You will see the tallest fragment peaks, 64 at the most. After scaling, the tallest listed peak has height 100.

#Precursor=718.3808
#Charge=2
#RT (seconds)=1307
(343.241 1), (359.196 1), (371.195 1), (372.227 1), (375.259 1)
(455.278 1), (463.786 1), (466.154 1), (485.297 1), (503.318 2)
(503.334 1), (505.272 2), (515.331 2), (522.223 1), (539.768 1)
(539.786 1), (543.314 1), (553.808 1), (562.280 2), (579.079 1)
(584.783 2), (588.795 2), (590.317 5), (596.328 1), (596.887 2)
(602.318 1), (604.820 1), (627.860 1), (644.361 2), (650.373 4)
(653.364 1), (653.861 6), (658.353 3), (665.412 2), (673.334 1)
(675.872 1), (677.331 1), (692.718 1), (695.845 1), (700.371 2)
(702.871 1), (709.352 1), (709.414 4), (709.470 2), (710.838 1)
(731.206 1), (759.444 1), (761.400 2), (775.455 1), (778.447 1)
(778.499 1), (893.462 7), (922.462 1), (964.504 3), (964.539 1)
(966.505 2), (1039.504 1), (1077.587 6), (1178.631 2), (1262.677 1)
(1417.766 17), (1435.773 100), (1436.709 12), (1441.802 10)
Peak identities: 359.196 is b3+, 485.297 is y4-H2O+, 515.331 is a5+, 543.314 is b5+, 650.373 is y5+, 653.861 is y11++, 658.353 is b6+, 761.400 is y6-NH3+, 778.447 is y6+, 893.462 is y7+, 964.504 is y8+, 1077.587 is y9+, 1178.631 is y10+, 1435.773 is precursor+
Candidates, best first:
1. EKTLADQFEAKR (strong)
Modifications: none
Theoretical neutral mass: 1434.7467 Da
Precursor error: +0.2 ppm
Intensity explained: 56%
Cleavages seen: 7 of 11
Neutral mass: 1434.747 Da
Residues the ladder does not order: F8-R12

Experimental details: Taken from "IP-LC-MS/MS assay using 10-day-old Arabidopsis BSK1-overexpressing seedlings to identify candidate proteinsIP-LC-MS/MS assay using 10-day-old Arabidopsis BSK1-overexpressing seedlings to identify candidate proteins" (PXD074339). The biological material was derived from Arabidopsis thaliana. Conditions of this sample: material: seedlings; time: 10 days; extract: anti-GFP immunoprecipitation. Protease: trypsin. Note that the data were acquired on timsTOF Pro with CID fragmentation.